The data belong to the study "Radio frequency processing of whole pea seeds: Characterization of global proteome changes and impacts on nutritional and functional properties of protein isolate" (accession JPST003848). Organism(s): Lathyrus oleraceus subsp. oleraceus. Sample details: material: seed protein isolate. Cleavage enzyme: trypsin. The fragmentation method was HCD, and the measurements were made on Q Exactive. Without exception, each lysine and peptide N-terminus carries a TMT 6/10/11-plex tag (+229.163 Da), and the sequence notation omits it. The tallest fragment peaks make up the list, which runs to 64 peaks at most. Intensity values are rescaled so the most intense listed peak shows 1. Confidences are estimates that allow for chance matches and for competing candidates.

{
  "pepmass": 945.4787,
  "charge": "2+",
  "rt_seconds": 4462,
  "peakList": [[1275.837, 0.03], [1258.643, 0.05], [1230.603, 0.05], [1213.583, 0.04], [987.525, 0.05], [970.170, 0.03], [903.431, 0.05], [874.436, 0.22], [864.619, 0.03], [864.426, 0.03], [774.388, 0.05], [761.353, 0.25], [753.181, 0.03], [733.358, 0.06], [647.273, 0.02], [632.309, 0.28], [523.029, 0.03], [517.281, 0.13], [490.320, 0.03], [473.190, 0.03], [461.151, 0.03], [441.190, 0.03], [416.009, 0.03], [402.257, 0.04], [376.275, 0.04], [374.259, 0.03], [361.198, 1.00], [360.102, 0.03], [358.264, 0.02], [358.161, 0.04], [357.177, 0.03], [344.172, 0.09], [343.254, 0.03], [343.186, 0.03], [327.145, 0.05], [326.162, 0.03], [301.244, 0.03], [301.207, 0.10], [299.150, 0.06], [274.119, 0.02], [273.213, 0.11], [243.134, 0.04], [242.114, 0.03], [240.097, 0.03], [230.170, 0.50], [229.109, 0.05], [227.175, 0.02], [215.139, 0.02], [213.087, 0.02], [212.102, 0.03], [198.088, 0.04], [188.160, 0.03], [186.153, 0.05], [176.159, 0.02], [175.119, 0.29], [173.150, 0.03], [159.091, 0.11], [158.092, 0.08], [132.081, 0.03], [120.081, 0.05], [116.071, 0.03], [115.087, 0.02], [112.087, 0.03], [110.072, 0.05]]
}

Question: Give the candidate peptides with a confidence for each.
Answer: {"ATDDEILENIADWR": "99%"}

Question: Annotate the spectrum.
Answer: 175.12: y1; 361.20: y2; 774.39: y6; 903.43: y7; 1258.64: y10; 301.21: b1; 402.26: b2; 517.28: b3; 632.31: b4; 761.35: b5; 874.44: b6; 987.53: b7; 1230.60: b9; 158.09: y1-NH3; 343.19: y2-H2O; 344.17: y2-NH3; 1213.58: b9-NH3; 273.21: a1; 374.26: a2; 733.36: a5; 215.14: internal EI-CO; 227.18: internal IL; 243.13: internal EI; 357.18: internal LEN; 358.16: internal DEI; 360.10: internal DDE; 461.15: internal TDDE; 473.19: internal DDEI; 112.09: imm(R-NH3); 159.09: imm(W); 230.17: intact tag

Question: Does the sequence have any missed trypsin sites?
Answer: Missed cleavages: none.

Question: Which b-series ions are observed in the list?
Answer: b1, b2, b3, b4, b5, b6, b7 and b9.

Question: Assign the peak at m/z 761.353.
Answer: The peak at m/z 761.353 is the ion b5, which here means the first 5 residues (ATDDE), charge 1+.

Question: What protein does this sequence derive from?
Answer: protein-serine/threonine phosphatase (KIW84_072364, A0A9D4ZU94, Pisum sativum), residues 150 to 163.